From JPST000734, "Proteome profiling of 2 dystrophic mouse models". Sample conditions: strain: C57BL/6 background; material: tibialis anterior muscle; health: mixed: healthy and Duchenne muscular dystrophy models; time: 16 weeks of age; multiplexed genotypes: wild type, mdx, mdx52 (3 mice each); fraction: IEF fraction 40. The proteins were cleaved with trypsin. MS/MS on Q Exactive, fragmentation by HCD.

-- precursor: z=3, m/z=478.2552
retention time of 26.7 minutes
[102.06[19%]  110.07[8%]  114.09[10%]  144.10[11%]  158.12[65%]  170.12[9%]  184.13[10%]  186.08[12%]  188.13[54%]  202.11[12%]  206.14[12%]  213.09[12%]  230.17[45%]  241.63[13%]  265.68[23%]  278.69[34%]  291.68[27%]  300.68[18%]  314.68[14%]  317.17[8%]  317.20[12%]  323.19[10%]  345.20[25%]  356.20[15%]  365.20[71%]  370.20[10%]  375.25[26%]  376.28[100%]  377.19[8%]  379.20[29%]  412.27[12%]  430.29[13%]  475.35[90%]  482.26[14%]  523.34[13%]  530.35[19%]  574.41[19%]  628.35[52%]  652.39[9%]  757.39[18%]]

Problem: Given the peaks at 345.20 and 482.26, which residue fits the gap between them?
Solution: Gap 137.06: histidine (H), residue mass 137.06.

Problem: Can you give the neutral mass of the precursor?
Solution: Result 1431.744 Da; calc: (m/z − 1.00728) × 3.

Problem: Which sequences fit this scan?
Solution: [TMT6plex]-N[Deamidated]HSPDEFK[TMT6plex]
Estimated confidence: 0.99

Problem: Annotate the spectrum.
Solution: 376.28 = y1+; 523.34 = y2+; 652.39 = y3+; 345.20 = b1+; 482.26 = b2+; 241.63 = b2++; 317.20 = a1+; 102.06 = imm. E; 110.07 = imm. H; 230.17 = intact tag

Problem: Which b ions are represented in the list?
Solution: b1 and b2.